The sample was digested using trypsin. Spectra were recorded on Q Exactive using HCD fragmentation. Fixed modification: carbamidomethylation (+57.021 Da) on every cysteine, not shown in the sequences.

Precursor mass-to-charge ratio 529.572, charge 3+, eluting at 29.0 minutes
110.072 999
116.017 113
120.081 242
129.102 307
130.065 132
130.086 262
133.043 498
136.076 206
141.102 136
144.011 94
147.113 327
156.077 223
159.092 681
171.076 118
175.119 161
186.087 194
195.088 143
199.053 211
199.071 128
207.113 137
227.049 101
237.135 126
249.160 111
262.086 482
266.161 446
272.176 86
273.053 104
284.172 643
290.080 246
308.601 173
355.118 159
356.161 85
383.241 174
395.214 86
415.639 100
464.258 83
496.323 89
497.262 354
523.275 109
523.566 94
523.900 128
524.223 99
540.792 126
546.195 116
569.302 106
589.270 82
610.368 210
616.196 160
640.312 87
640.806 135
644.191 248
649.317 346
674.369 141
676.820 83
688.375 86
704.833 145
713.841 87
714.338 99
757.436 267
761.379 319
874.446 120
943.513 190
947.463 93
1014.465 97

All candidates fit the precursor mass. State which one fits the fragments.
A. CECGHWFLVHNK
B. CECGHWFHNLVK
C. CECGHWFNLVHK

C fits best. Compare the matched b and y ions: 11 for A, 11 for B and 15 for C.

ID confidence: 99%
Annotation:
147.113,y1
284.172,y2
383.241,y3
496.323,y4
610.368,y5
757.436,y6
943.513,y7
540.792,y8^2
569.302,y9^2
649.317,y10^2
713.841,y11^2
290.080,b2
644.191,b5
415.639,b6^2
546.195,b8^2
129.102,y1-18
130.086,y1-17
266.161,y2-18
640.806,y10-17^2
704.833,y11-18^2
133.043,a1
262.086,a2
616.196,a5
523.566,p-18^3
523.900,p-17^3
195.088,int. GH
237.135,int. VH
355.118,int. CGH
110.072,immonium H
120.081,immonium F
159.092,immonium W
714.338,y11^2 iso1